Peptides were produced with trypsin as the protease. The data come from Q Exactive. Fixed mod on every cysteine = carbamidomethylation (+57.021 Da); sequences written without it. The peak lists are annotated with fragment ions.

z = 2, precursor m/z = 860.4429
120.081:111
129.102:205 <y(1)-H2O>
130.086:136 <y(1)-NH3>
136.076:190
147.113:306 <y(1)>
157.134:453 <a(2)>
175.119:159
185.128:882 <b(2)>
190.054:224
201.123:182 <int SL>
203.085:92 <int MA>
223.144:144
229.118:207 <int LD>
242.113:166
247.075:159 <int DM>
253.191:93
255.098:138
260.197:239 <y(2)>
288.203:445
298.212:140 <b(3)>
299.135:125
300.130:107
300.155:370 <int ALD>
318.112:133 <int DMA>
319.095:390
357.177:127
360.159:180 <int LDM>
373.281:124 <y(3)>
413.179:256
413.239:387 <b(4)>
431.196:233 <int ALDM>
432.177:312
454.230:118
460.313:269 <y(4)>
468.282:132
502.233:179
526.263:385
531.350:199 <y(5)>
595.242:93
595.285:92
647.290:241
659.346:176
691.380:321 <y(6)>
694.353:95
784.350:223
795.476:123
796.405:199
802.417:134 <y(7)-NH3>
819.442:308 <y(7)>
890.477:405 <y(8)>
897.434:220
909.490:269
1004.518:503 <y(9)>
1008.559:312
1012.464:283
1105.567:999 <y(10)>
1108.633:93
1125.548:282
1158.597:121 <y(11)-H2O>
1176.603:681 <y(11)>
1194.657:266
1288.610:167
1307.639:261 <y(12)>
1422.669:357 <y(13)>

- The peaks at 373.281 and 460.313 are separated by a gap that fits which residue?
  The observed gap, 87.032, agrees with the residue mass of serine (S), 87.032.

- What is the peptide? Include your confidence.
  LALDMATNAQCASLLK
ID confidence: firm

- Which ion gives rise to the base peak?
  The peak at m/z 1105.567 comes from y(10), that is, the last 10 residues (TNAQCASLLK), charge 1+.